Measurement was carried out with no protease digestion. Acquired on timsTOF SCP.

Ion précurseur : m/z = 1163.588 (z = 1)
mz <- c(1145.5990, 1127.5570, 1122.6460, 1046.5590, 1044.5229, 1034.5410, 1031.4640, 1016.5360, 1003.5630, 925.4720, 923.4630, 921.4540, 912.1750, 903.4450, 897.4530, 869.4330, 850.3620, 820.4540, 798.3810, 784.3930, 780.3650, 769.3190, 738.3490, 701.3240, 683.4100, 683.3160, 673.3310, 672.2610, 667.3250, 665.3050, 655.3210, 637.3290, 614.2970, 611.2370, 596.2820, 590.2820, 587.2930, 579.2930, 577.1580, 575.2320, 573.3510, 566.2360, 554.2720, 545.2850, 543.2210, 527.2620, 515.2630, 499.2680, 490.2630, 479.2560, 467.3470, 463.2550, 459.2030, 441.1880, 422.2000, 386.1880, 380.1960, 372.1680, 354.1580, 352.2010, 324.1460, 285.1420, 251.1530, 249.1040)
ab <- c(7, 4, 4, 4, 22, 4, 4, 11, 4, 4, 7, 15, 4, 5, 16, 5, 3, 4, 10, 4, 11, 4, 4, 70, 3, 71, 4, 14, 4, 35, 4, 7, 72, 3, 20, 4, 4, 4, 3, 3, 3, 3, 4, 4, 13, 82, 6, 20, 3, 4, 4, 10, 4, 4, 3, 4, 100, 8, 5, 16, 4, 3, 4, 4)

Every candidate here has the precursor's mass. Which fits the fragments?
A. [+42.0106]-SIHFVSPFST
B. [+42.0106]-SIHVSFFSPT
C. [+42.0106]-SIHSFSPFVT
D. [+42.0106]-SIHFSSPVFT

[+42.0106]-SIHFSSPVFT, labeled D.

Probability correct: 0.99
Peak identities:
* 380.1960 = b_3
* 527.2620 = b_4
* 614.2970 = b_5
* 683.3160 = b_6-H2O
* 701.3240 = b_6
* 1044.5229 = b_9
* 596.2820 = b_5-H2O
* 499.2680 = a_4
* 352.2010 = a_3
* 897.4530 = b_8
* 921.4540 = y_8
* 1016.5360 = y_9-H2O
* 780.3650 = b_7-H2O
* 463.2550 = y_4
* 798.3810 = b_7
* 372.1680 = int. HFS
* 637.3290 = y_6
* 354.1580 = int. HFS-H2O
* 903.4450 = y_8-H2O
* 673.3310 = a_6
* 1034.5410 = y_9
* 251.1530 = int. IH
* 784.3930 = y_7
* 459.2030 = int. HFSS
* 285.1420 = int. HF